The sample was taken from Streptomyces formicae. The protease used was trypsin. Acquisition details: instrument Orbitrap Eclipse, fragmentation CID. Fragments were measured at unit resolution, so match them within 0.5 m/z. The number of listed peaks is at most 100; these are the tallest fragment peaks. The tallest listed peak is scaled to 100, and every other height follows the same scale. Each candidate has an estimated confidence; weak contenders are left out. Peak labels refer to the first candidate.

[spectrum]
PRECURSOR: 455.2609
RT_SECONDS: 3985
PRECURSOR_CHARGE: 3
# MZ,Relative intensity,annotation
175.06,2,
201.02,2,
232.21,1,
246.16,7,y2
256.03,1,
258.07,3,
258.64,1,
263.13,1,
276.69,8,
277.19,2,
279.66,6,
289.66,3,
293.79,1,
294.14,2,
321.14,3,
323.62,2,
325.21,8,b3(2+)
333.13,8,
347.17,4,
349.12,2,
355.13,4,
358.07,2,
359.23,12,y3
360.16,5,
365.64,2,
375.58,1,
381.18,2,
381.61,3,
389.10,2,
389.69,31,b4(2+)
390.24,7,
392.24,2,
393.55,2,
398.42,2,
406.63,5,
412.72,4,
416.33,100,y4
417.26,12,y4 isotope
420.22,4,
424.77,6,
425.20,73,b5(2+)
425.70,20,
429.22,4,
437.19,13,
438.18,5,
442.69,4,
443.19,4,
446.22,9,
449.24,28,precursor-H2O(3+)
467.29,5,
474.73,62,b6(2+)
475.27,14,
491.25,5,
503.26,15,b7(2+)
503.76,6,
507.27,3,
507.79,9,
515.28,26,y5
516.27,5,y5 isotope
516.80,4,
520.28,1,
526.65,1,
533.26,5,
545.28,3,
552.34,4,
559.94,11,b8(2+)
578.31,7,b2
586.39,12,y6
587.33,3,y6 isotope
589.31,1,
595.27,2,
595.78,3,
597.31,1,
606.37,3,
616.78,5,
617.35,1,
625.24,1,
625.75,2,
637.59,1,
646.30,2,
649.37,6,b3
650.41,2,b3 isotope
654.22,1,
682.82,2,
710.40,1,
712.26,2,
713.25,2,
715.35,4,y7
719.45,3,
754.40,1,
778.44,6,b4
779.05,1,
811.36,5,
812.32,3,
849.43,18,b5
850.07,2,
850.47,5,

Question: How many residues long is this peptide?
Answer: Residues: 10.

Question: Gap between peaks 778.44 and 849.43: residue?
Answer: Measured gap 70.99 versus residue mass 71.04: a match to alanine (A).

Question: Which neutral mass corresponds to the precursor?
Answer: Take the m/z, subtract 1.00728, multiply what remains by 3, and you get 1362.761 Da.

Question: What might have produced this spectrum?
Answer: (+304.21)-LC(+57.02)AEAVGLAR - 99%

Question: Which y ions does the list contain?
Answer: y2, y3, y4, y5, y6 and y7.

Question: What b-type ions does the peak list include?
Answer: b2, b3, b4, b5, b6, b7 and b8.

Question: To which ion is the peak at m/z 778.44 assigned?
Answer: m/z 778.44 is labelled b4, which refers to the first 4 residues (LCAE), charge 1+.

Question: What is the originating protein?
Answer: DUF3027 domain-containing protein (KY5_3623c, A0A291QAC3), residues 20 to 29; it is shared, with other genes numbering 1.